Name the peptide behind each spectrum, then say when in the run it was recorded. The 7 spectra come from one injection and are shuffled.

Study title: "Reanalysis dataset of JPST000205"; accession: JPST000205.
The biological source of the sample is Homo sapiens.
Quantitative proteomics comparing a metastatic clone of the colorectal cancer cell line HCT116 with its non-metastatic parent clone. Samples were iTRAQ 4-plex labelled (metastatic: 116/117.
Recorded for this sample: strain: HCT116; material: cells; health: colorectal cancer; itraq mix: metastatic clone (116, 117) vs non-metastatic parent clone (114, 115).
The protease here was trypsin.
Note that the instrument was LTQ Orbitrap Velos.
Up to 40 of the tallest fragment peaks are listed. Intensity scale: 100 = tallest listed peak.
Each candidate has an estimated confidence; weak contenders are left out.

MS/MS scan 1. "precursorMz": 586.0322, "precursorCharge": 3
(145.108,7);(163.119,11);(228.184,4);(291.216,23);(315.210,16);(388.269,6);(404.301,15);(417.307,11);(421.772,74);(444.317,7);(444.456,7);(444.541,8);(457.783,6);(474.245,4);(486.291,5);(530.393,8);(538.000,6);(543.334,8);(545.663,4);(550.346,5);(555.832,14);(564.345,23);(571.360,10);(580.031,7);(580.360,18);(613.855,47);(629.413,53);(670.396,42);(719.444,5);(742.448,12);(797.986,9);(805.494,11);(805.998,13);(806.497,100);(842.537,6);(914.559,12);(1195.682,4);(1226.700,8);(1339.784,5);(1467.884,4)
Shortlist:
1. (+144.10)-K(+144.10)LGPTEGRPQLK(+144.10) 99%
Fragment matches:
(145.108,7) = whole tag;(163.119,11) = ?;(228.184,4) = ?;(291.216,23) = y1;(315.210,16) = y4^2;(388.269,6) = ?;(404.301,15) = y2;(417.307,11) = b1;(421.772,74) = y6^2;(444.317,7) = ?;(444.456,7) = ?;(444.541,8) = ?;(457.783,6) = b6^2;(474.245,4) = ?;(486.291,5) = b7^2;(530.393,8) = b2;(538.000,6) = ?;(543.334,8) = ?;(545.663,4) = ?;(550.346,5) = ?;(555.832,14) = b8-NH3^2;(564.345,23) = b8^2;(571.360,10) = ?;(580.031,7) = parent-H2O^3;(580.360,18) = parent-NH3^3;(613.855,47) = y10^2;(629.413,53) = y4;(670.396,42) = y11^2;(719.444,5) = ?;(742.448,12) = ?;(797.986,9) = ?;(805.494,11) = ?;(805.998,13) = ?;(806.497,100) = ?;(842.537,6) = y6;(914.559,12) = b6;(1195.682,4) = ?;(1226.700,8) = y10;(1339.784,5) = y11;(1467.884,4) = ?
Eluted at 25.5 min

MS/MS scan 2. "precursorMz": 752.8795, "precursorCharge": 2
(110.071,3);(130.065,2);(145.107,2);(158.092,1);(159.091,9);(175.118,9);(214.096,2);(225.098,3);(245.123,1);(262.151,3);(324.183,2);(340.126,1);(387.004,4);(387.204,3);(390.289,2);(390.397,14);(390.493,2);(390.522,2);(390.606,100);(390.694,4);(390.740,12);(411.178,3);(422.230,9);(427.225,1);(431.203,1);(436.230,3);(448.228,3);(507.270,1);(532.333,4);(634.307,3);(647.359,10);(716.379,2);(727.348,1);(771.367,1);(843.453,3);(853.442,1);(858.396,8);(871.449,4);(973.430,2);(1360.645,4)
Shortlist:
1. (+144.10)-K(+144.10)DDSHWWSR 99%
Fragment matches:
(110.071,3) = Imm-H;(130.065,2) = ?;(145.107,2) = whole tag;(158.092,1) = y1-NH3;(159.091,9) = Imm-W;(175.118,9) = y1;(214.096,2) = ?;(225.098,3) = ?;(245.123,1) = y2-NH3;(262.151,3) = y2;(324.183,2) = ?;(340.126,1) = internal DSH;(387.004,4) = ?;(387.204,3) = ?;(390.289,2) = ?;(390.397,14) = ?;(390.493,2) = ?;(390.522,2) = ?;(390.606,100) = ?;(390.694,4) = ?;(390.740,12) = ?;(411.178,3) = internal SHW;(422.230,9) = ?;(427.225,1) = b5-H2O^2;(431.203,1) = y3-NH3;(436.230,3) = b5^2;(448.228,3) = y3;(507.270,1) = ?;(532.333,4) = b2;(634.307,3) = y4;(647.359,10) = b3;(716.379,2) = b4-H2O;(727.348,1) = ?;(771.367,1) = y5;(843.453,3) = a5;(853.442,1) = b5-H2O;(858.396,8) = y6;(871.449,4) = b5;(973.430,2) = y7;(1360.645,4) = ?
Eluted at 31.8 min

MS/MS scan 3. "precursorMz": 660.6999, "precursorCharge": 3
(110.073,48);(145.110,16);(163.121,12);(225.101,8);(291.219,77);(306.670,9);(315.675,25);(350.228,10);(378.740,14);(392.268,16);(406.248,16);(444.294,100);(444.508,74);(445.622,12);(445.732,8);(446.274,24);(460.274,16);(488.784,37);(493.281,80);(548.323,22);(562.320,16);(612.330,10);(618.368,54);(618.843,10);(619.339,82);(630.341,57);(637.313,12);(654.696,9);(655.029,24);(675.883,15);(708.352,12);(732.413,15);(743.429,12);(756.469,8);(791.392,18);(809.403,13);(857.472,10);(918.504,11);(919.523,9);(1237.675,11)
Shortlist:
1. (+144.10)-K(+144.10)GPQGYGFNLHSDK(+144.10) 90%
Fragment matches:
(110.073,48) = Imm-H;(145.110,16) = whole tag;(163.121,12) = ?;(225.101,8) = internal HS;(291.219,77) = y1;(306.670,9) = y4-H2O^2;(315.675,25) = y4^2;(350.228,10) = b4^2;(378.740,14) = b5^2;(392.268,16) = ?;(406.248,16) = y2;(444.294,100) = ?;(444.508,74) = ?;(445.622,12) = ?;(445.732,8) = ?;(446.274,24) = ?;(460.274,16) = b6^2;(488.784,37) = b7^2;(493.281,80) = y3;(548.323,22) = ?;(562.320,16) = b8^2;(612.330,10) = y4-H2O;(618.368,54) = ?;(618.843,10) = ?;(619.339,82) = b9^2;(630.341,57) = y4;(637.313,12) = ?;(654.696,9) = parent-H2O^3;(655.029,24) = parent-NH3^3;(675.883,15) = b10^2;(708.352,12) = ?;(732.413,15) = ?;(743.429,12) = y5;(756.469,8) = b5;(791.392,18) = ?;(809.403,13) = ?;(857.472,10) = y6;(918.504,11) = ?;(919.523,9) = ?;(1237.675,11) = b9
Eluted at 38.0 min

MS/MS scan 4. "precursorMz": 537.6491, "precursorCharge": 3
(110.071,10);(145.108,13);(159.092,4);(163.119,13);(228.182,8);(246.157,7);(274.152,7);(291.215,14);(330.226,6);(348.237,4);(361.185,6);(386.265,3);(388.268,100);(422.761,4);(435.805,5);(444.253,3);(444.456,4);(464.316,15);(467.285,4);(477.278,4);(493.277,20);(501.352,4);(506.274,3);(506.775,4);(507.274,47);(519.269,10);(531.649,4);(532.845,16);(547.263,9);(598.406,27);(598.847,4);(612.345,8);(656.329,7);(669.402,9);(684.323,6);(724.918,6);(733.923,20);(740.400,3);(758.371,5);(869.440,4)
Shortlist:
1. (+144.10)-ESWHGK(+144.10)PLPK(+144.10) 99%
Fragment matches:
(110.071,10) = Imm-H;(145.108,13) = whole tag;(159.092,4) = Imm-W;(163.119,13) = ?;(228.182,8) = ?;(246.157,7) = a1;(274.152,7) = b1;(291.215,14) = y1;(330.226,6) = internal GK(+144.10);(348.237,4) = ?;(361.185,6) = b2;(386.265,3) = ?;(388.268,100) = y2;(422.761,4) = ?;(435.805,5) = y5^2;(444.253,3) = ?;(444.456,4) = ?;(464.316,15) = y6^2;(467.285,4) = internal HGK(+144.10);(477.278,4) = ?;(493.277,20) = ?;(501.352,4) = y3;(506.274,3) = ?;(506.775,4) = ?;(507.274,47) = b6^2;(519.269,10) = a3;(531.649,4) = parent-H2O^3;(532.845,16) = y7^2;(547.263,9) = b3;(598.406,27) = y4;(598.847,4) = ?;(612.345,8) = b8^2;(656.329,7) = a4;(669.402,9) = y9^2;(684.323,6) = b4;(724.918,6) = ?;(733.923,20) = ?;(740.400,3) = ?;(758.371,5) = ?;(869.440,4) = ?
Eluted at 29.7 min

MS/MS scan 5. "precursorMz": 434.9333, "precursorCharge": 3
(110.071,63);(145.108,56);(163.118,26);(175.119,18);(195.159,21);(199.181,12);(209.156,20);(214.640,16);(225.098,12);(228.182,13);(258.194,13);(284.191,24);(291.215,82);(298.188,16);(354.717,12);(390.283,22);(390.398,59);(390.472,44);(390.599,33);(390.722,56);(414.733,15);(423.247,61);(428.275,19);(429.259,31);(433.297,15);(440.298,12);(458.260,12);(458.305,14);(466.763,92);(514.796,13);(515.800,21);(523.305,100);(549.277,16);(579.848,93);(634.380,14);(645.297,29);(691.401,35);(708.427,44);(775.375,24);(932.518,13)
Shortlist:
1. (+144.10)-ILSHGGFRK(+144.10) 99%
Fragment matches:
(110.071,63) = Imm-H;(145.108,56) = whole tag;(163.118,26) = ?;(175.119,18) = ?;(195.159,21) = ?;(199.181,12) = ?;(209.156,20) = ?;(214.640,16) = ?;(225.098,12) = internal SH;(228.182,13) = ?;(258.194,13) = b1;(284.191,24) = ?;(291.215,82) = y1;(298.188,16) = b4^2;(354.717,12) = y5^2;(390.283,22) = ?;(390.398,59) = ?;(390.472,44) = ?;(390.599,33) = ?;(390.722,56) = ?;(414.733,15) = y6-NH3^2;(423.247,61) = y6^2;(428.275,19) = ?;(429.259,31) = parent-NH3^3;(433.297,15) = ?;(440.298,12) = b3-H2O;(458.260,12) = ?;(458.305,14) = b3;(466.763,92) = y7^2;(514.796,13) = y8-NH3^2;(515.800,21) = ?;(523.305,100) = y8^2;(549.277,16) = ?;(579.848,93) = ?;(634.380,14) = b5-H2O;(645.297,29) = ?;(691.401,35) = b6-H2O;(708.427,44) = y5;(775.375,24) = ?;(932.518,13) = y7
Eluted at 27.3 min

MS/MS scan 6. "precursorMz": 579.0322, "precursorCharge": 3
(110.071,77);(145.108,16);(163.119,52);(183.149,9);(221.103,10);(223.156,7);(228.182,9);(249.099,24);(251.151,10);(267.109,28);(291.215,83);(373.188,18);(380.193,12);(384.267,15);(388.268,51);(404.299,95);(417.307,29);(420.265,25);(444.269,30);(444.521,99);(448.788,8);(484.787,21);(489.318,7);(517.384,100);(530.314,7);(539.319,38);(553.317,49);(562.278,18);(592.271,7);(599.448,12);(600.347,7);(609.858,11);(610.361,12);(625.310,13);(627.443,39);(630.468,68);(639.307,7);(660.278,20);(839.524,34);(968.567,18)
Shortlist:
1. (+144.10)-K(+144.10)PIPDEHLILK(+144.10) 99%
Fragment matches:
(110.071,77) = Imm-H;(145.108,16) = whole tag;(163.119,52) = ?;(183.149,9) = ?;(221.103,10) = ?;(223.156,7) = internal HL-CO;(228.182,9) = ?;(249.099,24) = internal EH-H2O;(251.151,10) = internal HL;(267.109,28) = internal EH;(291.215,83) = y1;(373.188,18) = ?;(380.193,12) = internal EHL;(384.267,15) = y5^2;(388.268,51) = ?;(404.299,95) = y2;(417.307,29) = b1;(420.265,25) = b5^2;(444.269,30) = ?;(444.521,99) = ?;(448.788,8) = y6^2;(484.787,21) = b6^2;(489.318,7) = ?;(517.384,100) = y3;(530.314,7) = ?;(539.319,38) = ?;(553.317,49) = b7^2;(562.278,18) = ?;(592.271,7) = internal PDEHL;(599.448,12) = a3;(600.347,7) = ?;(609.858,11) = b8^2;(610.361,12) = b8^2 M+1;(625.310,13) = ?;(627.443,39) = b3;(630.468,68) = y4;(639.307,7) = ?;(660.278,20) = ?;(839.524,34) = b5;(968.567,18) = b6
Eluted at 48.6 min

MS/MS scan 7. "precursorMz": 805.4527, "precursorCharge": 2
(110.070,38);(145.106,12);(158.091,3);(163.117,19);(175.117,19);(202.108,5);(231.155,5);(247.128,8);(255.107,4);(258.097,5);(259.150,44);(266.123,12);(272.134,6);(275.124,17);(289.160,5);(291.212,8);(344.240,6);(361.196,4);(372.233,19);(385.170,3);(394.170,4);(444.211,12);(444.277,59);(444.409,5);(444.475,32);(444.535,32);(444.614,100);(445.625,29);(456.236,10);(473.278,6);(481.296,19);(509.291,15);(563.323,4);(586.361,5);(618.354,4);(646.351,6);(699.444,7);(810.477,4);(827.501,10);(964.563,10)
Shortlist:
1. (+144.10)-NIHHHQILAINR 90%
Fragment matches:
(110.070,38) = Imm-H;(145.106,12) = whole tag;(158.091,3) = y1-NH3;(163.117,19) = ?;(175.117,19) = y1;(202.108,5) = ?;(231.155,5) = a1;(247.128,8) = ?;(255.107,4) = ?;(258.097,5) = ?;(259.150,44) = b1;(266.123,12) = ?;(272.134,6) = y2-NH3;(275.124,17) = ?;(289.160,5) = y2;(291.212,8) = ?;(344.240,6) = a2;(361.196,4) = ?;(372.233,19) = b2;(385.170,3) = ?;(394.170,4) = ?;(444.211,12) = ?;(444.277,59) = ?;(444.409,5) = ?;(444.475,32) = ?;(444.535,32) = ?;(444.614,100) = ?;(445.625,29) = ?;(456.236,10) = b6^2;(473.278,6) = y4;(481.296,19) = a3;(509.291,15) = b3;(563.323,4) = ?;(586.361,5) = y5;(618.354,4) = a4;(646.351,6) = b4;(699.444,7) = y6;(810.477,4) = y7-NH3;(827.501,10) = y7;(964.563,10) = y8
Eluted at 19.6 min